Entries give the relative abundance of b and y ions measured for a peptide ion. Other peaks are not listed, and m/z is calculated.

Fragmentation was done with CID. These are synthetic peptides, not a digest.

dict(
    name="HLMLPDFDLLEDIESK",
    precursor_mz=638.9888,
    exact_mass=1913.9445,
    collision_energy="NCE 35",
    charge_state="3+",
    peaks=[(720.34, 100, "y6"), (598.31, 87, "b10++"), (841.41, 44, "b14++"), (541.77, 41, "b9++"), (833.43, 41, "y7"), (591.30, 37, "y5"), (969.45, 34, "b8"), (1082.53, 24, "b9"), (776.89, 23, "b13++"), (662.83, 21, "b11++"), (495.27, 16, "b4"), (473.76, 13, "y8++"), (417.22, 12, "y7++"), (485.23, 12, "b8++"), (234.14, 11, "y2"), (363.19, 11, "y3"), (476.27, 11, "y4"), (531.27, 11, "y9++"), (884.93, 10, "b15++"), (832.91, 9, "y14++"), (707.35, 8, "b6"), (592.33, 7, "b5"), (604.81, 7, "y10++"), (427.72, 6, "b7++"), (710.85, 6, "y12++"), (854.42, 6, "b7"), (946.51, 5, "y8"), (296.15, 4, "y5++"), (382.19, 3, "b3"), (1061.54, 3, "y9"), (251.15, 2, "b2"), (354.18, 2, "b6++"), (360.67, 2, "y6++"), (767.39, 2, "y13++"), (889.45, 2, "y15++"), (296.67, 1, "b5++"), (1324.66, 1, "b11"), (1439.69, 1, "b12")]
)

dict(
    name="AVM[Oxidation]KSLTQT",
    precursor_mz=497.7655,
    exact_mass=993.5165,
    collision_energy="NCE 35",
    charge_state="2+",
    peaks=[(438.24, 100, "b8++"), (824.42, 58, "y7"), (646.36, 53, "b6"), (412.71, 47, "y7++"), (462.26, 42, "y4"), (349.17, 37, "y3"), (747.41, 32, "b7"), (677.38, 21, "y6"), (171.11, 16, "b2"), (318.15, 16, "b3"), (875.47, 16, "b8"), (248.12, 11, "y2"), (446.24, 11, "b4"), (533.28, 11, "b5")]
)

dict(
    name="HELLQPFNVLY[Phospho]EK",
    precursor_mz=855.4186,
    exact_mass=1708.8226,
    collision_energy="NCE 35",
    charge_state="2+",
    peaks=[(1089.50, 100, "y8"), (621.34, 48, "b5"), (845.38, 46, "y6"), (496.73, 33, "y7++"), (596.33, 27, "b10++"), (1443.73, 22, "y11"), (1330.64, 15, "y10"), (493.28, 14, "b4"), (519.19, 13, "y3"), (1078.57, 13, "b9"), (1191.65, 13, "b10"), (979.50, 12, "b8"), (632.27, 10, "y4"), (782.37, 10, "b12++"), (786.89, 9, "y12++"), (267.11, 8, "b2"), (380.19, 8, "b3"), (717.84, 7, "b11++"), (731.34, 7, "y5"), (992.45, 5, "y7"), (1563.72, 5, "b12"), (865.46, 4, "b7"), (1434.68, 4, "b11"), (359.70, 3, "b6++"), (722.37, 3, "y11++"), (1217.56, 3, "y9"), (490.25, 2, "b8++"), (539.79, 2, "b9++"), (433.23, 1, "b7++"), (545.25, 1, "y8++")]
)

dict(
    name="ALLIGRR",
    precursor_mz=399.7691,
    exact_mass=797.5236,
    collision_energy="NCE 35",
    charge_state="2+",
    peaks=[(307.71, 100, "y5++"), (185.13, 73, "b2"), (388.24, 71, "y3"), (175.12, 68, "y1"), (298.21, 64, "b3"), (501.33, 59, "y4"), (624.42, 59, "b6"), (614.41, 34, "y5"), (364.25, 29, "y6++"), (251.17, 17, "y4++"), (331.22, 3, "y2"), (411.30, 3, "b4")]
)

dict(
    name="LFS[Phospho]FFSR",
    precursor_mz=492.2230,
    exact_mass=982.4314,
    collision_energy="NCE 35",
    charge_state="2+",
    peaks=[(723.29, 100, "y5"), (261.16, 67, "b2"), (428.16, 63, "b3"), (556.29, 59, "y4"), (435.68, 42, "y6++"), (409.22, 40, "y3"), (175.12, 20, "y1"), (262.15, 20, "y2"), (870.35, 11, "y6"), (575.23, 8, "b4"), (722.29, 3, "b5"), (809.33, 3, "b6"), (278.65, 2, "y4++")]
)

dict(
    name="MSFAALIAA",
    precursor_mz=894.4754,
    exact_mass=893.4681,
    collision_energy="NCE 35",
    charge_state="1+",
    peaks=[(734.39, 100, "b7"), (805.43, 86, "b8"), (621.31, 30, "b6"), (763.43, 6, "y8"), (508.22, 2, "b5"), (676.40, 2, "y7")]
)

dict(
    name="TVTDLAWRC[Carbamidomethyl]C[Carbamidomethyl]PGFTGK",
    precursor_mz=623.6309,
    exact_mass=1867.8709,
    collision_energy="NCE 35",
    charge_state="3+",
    peaks=[(834.88, 100, "y14++"), (670.31, 8, "y11++"), (634.79, 7, "y10++"), (726.85, 5, "y12++"), (784.36, 5, "y13++"), (541.75, 4, "y9++"), (606.32, 4, "y6"), (201.12, 3, "b2"), (472.25, 2, "b8++"), (601.32, 2, "b6"), (926.39, 1, "y8")]
)

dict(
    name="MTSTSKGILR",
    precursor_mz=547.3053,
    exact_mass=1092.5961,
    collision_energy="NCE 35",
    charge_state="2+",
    peaks=[(431.26, 100, "y8++"), (861.52, 70, "y8"), (481.79, 69, "y9++"), (458.31, 68, "y4"), (673.44, 43, "y6"), (774.48, 31, "y7"), (586.40, 29, "y5"), (962.56, 17, "y9"), (233.10, 14, "b2"), (387.75, 12, "y7++"), (919.49, 10, "b9"), (288.20, 9, "y2"), (508.21, 9, "b5"), (175.12, 8, "y1"), (403.71, 8, "b8++"), (401.29, 6, "y3"), (337.22, 5, "y6++"), (636.30, 5, "b6"), (806.41, 5, "b8"), (460.25, 4, "b9++"), (421.18, 3, "b4"), (693.32, 3, "b7"), (320.13, 2, "b3"), (293.71, 1, "y5++")]
)

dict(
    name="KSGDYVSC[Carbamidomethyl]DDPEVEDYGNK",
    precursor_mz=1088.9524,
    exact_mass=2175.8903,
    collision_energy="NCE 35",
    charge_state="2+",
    peaks=[(1050.47, 100, "y9"), (1127.43, 77, "b10"), (1012.40, 18, "b9"), (481.24, 16, "y4"), (1165.50, 16, "y10"), (1527.59, 13, "y13"), (1452.59, 11, "b13"), (824.38, 10, "y7"), (1696.66, 10, "b15"), (650.31, 9, "b6"), (725.31, 8, "y6"), (596.27, 7, "y5"), (1581.64, 6, "b14"), (388.18, 5, "b4"), (1789.72, 5, "y15"), (726.80, 4, "b13++"), (1280.53, 4, "y11"), (1353.53, 4, "b12"), (1440.56, 4, "y12"), (737.35, 3, "b7"), (897.38, 3, "b8"), (1626.66, 3, "y14"), (318.18, 2, "y3"), (953.42, 2, "y8"), (1015.90, 2, "b18++"), (1024.90, 2, "y18++"), (1859.73, 2, "b16"), (551.25, 1, "b5"), (981.39, 1, "y17++")]
)

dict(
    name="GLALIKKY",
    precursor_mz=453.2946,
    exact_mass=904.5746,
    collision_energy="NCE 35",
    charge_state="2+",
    peaks=[(182.08, 100, "y1"), (724.51, 92, "b7"), (368.24, 90, "y6++"), (551.36, 44, "y4"), (424.78, 42, "y7++"), (310.18, 37, "y2"), (242.15, 35, "b3"), (735.48, 35, "y6"), (438.27, 33, "y3"), (664.44, 31, "y5"), (362.76, 22, "b7++"), (355.23, 20, "b4"), (171.11, 19, "b2"), (468.32, 17, "b5"), (332.72, 6, "y5++"), (596.41, 4, "b6"), (298.71, 1, "b6++")]
)

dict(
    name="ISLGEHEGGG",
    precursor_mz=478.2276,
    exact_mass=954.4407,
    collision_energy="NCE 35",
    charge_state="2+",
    peaks=[(755.33, 100, "y8"), (642.25, 61, "y7"), (378.17, 45, "y8++"), (842.36, 32, "y9"), (201.12, 31, "b2"), (456.18, 20, "y5"), (412.20, 15, "b8++"), (421.69, 10, "y9++"), (585.23, 9, "y6"), (637.33, 6, "b6"), (440.71, 5, "b9++"), (823.39, 5, "b8"), (383.69, 4, "b7++"), (319.12, 3, "y4"), (766.37, 3, "b7"), (314.21, 2, "b3"), (371.23, 2, "b4"), (500.27, 2, "b5")]
)

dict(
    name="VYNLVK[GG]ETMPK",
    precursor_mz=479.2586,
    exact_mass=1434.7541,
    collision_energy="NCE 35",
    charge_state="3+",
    peaks=[(587.32, 100, "y9++"), (424.22, 59, "y6++"), (668.85, 51, "y10++"), (530.30, 25, "y8++"), (605.30, 23, "y5"), (244.17, 19, "y2"), (589.33, 15, "b5"), (490.27, 13, "b4"), (263.14, 11, "b2"), (531.28, 11, "b8++"), (377.18, 10, "b3"), (847.43, 8, "y6"), (375.21, 7, "y3"), (473.75, 5, "y7++"), (416.24, 3, "b6++"), (303.15, 2, "y5++"), (596.81, 2, "b9++"), (645.33, 2, "b10++"), (946.50, 2, "y7"), (147.11, 1, "y1")]
)

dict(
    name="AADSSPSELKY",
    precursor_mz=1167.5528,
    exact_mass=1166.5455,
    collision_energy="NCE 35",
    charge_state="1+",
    peaks=[(910.45, 100, "y8"), (736.39, 74, "y6"), (858.38, 46, "b9"), (1025.48, 26, "y9"), (986.48, 20, "b10"), (745.30, 19, "b8"), (823.42, 16, "y7"), (423.26, 6, "y3"), (552.30, 4, "y4"), (639.33, 3, "y5"), (432.17, 2, "b5"), (616.26, 2, "b7"), (1096.52, 1, "y10")]
)

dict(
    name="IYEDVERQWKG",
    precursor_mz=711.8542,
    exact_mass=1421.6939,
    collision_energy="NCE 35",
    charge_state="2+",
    peaks=[(674.37, 100, "y5"), (1219.57, 69, "b9"), (655.31, 39, "y10++"), (1033.49, 36, "b8"), (573.78, 32, "y9++"), (902.48, 25, "y7"), (1146.55, 23, "y9"), (521.22, 22, "b4"), (803.42, 22, "y6"), (509.26, 19, "y8++"), (1017.51, 18, "y8"), (905.44, 16, "b7"), (610.29, 13, "b9++"), (620.29, 12, "b5"), (277.15, 10, "b2"), (390.21, 8, "y3"), (749.34, 7, "b6"), (451.75, 5, "y7++"), (518.27, 4, "y4"), (406.20, 3, "b3"), (517.25, 3, "b8++"), (204.13, 2, "y2"), (337.69, 2, "y5++"), (402.21, 2, "y6++"), (453.22, 2, "b7++"), (1309.62, 1, "y10")]
)